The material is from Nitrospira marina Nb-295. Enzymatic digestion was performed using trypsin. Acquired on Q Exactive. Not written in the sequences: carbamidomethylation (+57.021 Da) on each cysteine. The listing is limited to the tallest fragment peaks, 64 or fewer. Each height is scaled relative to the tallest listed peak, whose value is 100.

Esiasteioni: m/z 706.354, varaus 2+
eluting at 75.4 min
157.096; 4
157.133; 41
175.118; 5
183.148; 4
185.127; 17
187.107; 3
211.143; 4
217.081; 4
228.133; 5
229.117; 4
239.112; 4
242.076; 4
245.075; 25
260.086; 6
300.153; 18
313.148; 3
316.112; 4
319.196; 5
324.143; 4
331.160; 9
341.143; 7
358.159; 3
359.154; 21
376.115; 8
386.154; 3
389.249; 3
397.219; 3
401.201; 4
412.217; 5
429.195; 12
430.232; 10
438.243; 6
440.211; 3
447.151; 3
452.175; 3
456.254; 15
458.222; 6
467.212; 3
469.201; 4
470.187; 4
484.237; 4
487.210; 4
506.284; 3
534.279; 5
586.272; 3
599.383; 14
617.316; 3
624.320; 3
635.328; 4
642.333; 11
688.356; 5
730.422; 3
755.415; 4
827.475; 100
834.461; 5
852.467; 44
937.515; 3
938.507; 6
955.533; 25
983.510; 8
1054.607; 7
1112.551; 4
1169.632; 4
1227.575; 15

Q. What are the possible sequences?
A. AIDEMPLWHTAK
Confidence: 0.99

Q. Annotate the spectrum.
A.
319.196	y3 +TAK
456.254	y4 +H
642.333	y5 +W
755.415	y6 +L
852.467	y7 +P
983.510	y8 +M
1112.551	y9 +E
1227.575	y10 +D
185.127	b2 +AI
300.153	b3 +D
429.195	b4 +E
438.243	y4-H2O
624.320	y5-H2O
834.461	y7-H2O
157.133	a2
401.201	a4
358.159	IDE internal
376.115	DEM internal
397.219	PLW internal
534.279	PLWH internal
635.328	PLWHT internal

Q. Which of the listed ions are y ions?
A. y3, y4, y5, y6, y7, y8, y9 and y10.

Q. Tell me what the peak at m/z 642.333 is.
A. m/z: 642.333 | Ion: y5 | Description: the last 5 residues (WHTAK), charge 1+

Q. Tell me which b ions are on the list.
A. b2, b3 and b4.

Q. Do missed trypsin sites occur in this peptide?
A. The peptide contains none.